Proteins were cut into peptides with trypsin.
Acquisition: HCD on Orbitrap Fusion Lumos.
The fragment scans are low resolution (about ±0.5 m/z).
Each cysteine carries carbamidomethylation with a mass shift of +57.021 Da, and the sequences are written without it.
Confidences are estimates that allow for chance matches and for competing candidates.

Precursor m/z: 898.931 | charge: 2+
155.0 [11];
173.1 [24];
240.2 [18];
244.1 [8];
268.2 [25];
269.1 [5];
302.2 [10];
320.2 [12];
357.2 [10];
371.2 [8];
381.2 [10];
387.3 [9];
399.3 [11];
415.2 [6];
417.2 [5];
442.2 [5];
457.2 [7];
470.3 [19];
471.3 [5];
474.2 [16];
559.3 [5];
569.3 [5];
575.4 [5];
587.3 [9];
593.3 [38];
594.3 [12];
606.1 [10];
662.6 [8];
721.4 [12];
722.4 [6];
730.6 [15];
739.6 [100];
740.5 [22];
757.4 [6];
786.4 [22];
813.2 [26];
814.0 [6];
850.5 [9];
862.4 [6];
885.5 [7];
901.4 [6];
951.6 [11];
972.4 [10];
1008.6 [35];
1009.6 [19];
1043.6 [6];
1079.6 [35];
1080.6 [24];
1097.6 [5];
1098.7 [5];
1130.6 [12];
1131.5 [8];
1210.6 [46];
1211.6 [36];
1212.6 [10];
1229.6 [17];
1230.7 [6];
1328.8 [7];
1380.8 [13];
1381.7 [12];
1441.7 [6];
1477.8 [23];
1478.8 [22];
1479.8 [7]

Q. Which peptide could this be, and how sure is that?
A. (carb)-EFPGIMAGTEKPDYAK, probability 85%

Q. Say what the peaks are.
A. 381.2 (y3), 593.3 (y5), 721.4 (y6), 850.5 (y7), 951.6 (y8), 1008.6 (y9), 1079.6 (y10), 1210.6 (y11), 606.1 (y11++), 662.6 (y12++), 1380.8 (y13), 1477.8 (y14), 739.6 (y14++), 813.2 (y15++), 173.1 (b1), 320.2 (b2), 417.2 (b3), 474.2 (b4), 587.3 (b5), 575.4 (y5-H2O), 730.6 (y14-H2O++), 302.2 (b2-H2O), 399.3 (b3-H2O), 457.2 (b4-NH3), 569.3 (b5-H2O), 559.3 (a5), 594.3 (y5 isotope), 722.4 (y6 isotope), 1009.6 (y9 isotope), 1080.6 (y10 isotope), 1211.6 (y11 isotope), 1381.7 (y13 isotope), 1478.8 (y14 isotope)

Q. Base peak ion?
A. m/z 739.6, ion y14++, the last 14 residues (PGIMAGTEKPDYAK), charge 2+.